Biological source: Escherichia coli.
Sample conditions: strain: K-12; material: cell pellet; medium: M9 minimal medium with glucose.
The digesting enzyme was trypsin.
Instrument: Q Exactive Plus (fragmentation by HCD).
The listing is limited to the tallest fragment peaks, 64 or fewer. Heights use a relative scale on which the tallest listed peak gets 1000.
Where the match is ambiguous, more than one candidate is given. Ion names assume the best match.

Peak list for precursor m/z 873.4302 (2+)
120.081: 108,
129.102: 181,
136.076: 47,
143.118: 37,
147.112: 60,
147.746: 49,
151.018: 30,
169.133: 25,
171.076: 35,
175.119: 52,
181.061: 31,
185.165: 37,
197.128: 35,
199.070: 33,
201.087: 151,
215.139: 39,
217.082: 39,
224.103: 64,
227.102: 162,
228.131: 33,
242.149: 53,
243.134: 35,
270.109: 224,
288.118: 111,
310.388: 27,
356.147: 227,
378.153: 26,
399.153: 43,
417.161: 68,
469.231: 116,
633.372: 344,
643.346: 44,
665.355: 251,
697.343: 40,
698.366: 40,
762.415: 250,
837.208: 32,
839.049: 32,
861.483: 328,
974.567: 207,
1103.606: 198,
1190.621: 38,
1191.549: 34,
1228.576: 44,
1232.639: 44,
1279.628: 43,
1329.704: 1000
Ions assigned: {"175.12": "y1", "633.37": "y5", "762.42": "y6", "861.48": "y7", "974.57": "y8", "1103.61": "y9", "1329.70": "y11", "665.36": "y11++", "217.08": "b2", "288.12": "b3", "417.16": "b4", "199.07": "b2-H2O", "270.11": "b3-H2O", "399.15": "b4-H2O", "197.13": "int LT-H2O", "201.09": "int AE", "215.14": "int LT", "227.10": "int EP", "243.13": "int EL", "356.15": "int EPE", "469.23": "int PEEL", "697.34": "int PEELVE", "120.08": "F immonium"}
Candidates, best first:
- ESAEPEELVEPFLTR [99%]
Modified residues: none; Elemental formula: C77H120N18O28; Backbone bonds with an ion: 9 of 14; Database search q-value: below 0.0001; Protein's organism: Escherichia coli; Precursor neutral mass: 1744.846 Da; Residues whose order the peaks leave open: E1-S2, P5-E6, P11-T14